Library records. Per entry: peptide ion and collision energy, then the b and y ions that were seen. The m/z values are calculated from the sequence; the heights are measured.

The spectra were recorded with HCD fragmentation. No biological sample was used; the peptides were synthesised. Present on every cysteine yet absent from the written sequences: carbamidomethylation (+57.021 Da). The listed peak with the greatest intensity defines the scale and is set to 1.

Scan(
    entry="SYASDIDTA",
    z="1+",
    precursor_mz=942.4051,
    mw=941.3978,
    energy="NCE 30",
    mzs=np.array([191.103,251.103,306.130,322.140,409.172,524.199,637.283,752.310]),
    intensities=np.array([0.140,1.000,0.070,0.730,0.190,0.640,0.130,0.070]),
    ion=["y2+","b2+","y3+","b3+","b4+","b5+","b6+","b7+"]
)

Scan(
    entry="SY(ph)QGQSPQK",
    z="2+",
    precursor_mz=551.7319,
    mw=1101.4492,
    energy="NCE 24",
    mzs=np.array([147.113,275.171,331.069,372.224,386.701,459.128,459.256,508.216,516.149,587.315,644.208,644.336,731.240,772.395,956.351]),
    intensities=np.array([0.230,0.040,1.000,0.270,0.040,0.330,0.380,0.040,0.050,0.040,0.110,0.690,0.050,0.760,0.060]),
    ion=["y1+","y2+","b2+","y3+","y7++","b3+","y4+","y8++","b4+","y5+","b5+","y6+","b6+","y7+","b8+"]
)

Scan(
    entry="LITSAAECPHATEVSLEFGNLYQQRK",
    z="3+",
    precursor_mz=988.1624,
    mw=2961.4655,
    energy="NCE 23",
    mzs=np.array([227.175,1059.042,1203.579,1239.098,1368.656]),
    intensities=np.array([0.667,1.000,0.333,0.667,0.667]),
    ion=["b2+","y18++","y20++","y21++","y24++"]
)

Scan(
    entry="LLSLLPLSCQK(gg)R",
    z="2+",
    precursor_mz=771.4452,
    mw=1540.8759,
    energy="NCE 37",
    mzs=np.array([175.119,227.175,314.207,417.257,427.292,501.761,705.346,792.378,905.462,1002.515,1115.599,1228.683,1315.715]),
    intensities=np.array([0.060,0.140,0.210,0.020,0.050,0.070,0.030,0.110,0.060,1.000,0.100,0.020,0.060]),
    ion=["y1+","b2+","b3+","y2+","b4+","y7++","y4+","y5+","y6+","y7+","y8+","y9+","y10+"]
)

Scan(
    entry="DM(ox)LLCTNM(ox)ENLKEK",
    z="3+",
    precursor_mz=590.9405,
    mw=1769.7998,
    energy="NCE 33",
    mzs=np.array([147.113,263.070,276.155,376.154,404.250,454.231,489.238,511.253,517.334,631.377,641.792,698.334,754.876,760.420,907.455,1021.498,1122.546,1282.577]),
    intensities=np.array([0.280,1.000,0.190,0.320,0.180,0.050,0.040,0.080,0.070,0.170,0.630,0.510,0.330,0.200,0.140,0.140,0.210,0.110]),
    ion=["y1+","b2+","y2+","b3+","y3+","y7++","b4+","y8++","y4+","y5+","y10++","y11++","y12++","y6+","y7+","y8+","y9+","y10+"]
)

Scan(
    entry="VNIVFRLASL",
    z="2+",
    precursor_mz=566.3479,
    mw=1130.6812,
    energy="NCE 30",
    mzs=np.array([132.102,214.119,219.134,327.203,559.356,706.425,729.441,805.493,842.525,913.562,918.577,1032.620]),
    intensities=np.array([0.080,1.000,0.210,0.300,0.120,0.680,0.060,0.830,0.050,0.160,0.600,0.160]),
    ion=["y1+","b2+","y2+","b3+","y5+","y6+","b6+","y7+","b7+","b8+","y8+","y9+"]
)